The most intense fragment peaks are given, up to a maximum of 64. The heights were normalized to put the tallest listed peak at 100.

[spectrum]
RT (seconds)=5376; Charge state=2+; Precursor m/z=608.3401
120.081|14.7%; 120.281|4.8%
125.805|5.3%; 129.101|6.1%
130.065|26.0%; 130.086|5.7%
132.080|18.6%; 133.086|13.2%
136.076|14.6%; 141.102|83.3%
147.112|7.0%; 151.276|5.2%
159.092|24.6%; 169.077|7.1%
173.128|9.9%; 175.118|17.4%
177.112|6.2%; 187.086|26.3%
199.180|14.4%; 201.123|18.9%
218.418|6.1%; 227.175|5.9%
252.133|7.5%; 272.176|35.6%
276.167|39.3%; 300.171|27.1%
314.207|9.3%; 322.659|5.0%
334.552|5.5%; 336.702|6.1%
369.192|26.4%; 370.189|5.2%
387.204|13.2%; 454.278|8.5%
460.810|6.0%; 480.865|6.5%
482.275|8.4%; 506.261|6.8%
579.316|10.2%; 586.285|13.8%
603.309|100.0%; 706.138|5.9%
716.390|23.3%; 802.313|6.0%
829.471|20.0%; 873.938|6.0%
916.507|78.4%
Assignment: LWSLIPTETR, 0.99
Modified residues: none
Share of listed intensity explained: 60%
Bonds covered: 7 of 9
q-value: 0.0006
Source protein: ATP-dependent DNA helicase CHL1 (CHL1, A0A9P8SQA8)
Position in protein: 923-932
Protein's organism: Aspergillus fumigatus
Observed mass: 1214.666 Da
Labelled peaks:
| m/z | ion |
|---|---|
| 159.092 | immonium W |
| 173.128 | int. SL-CO |
| 175.118 | y(1) |
| 199.180 | int. LI-CO |
| 201.123 | int. SL |
| 227.175 | int. LI |
| 272.176 | a(2) |
| 276.167 | y(2) |
| 300.171 | b(2) |
| 314.207 | int. SLI |
| 369.192 | b(3)-H2O |
| 387.204 | b(3) |
| 482.275 | b(4)-H2O |
| 506.261 | y(4) |
| 586.285 | y(5)-NH3 |
| 603.309 | y(5) |
| 716.390 | y(6) |
| 829.471 | y(7) |
| 916.507 | y(8) |

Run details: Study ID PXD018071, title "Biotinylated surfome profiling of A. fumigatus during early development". The sample analysed here came from Aspergillus fumigatus CEA10. Sample details: strain: CEA10; extract: SDS buffer extract. Peptides were generated by digestion with trypsin. Instrument used: Q Exactive HF.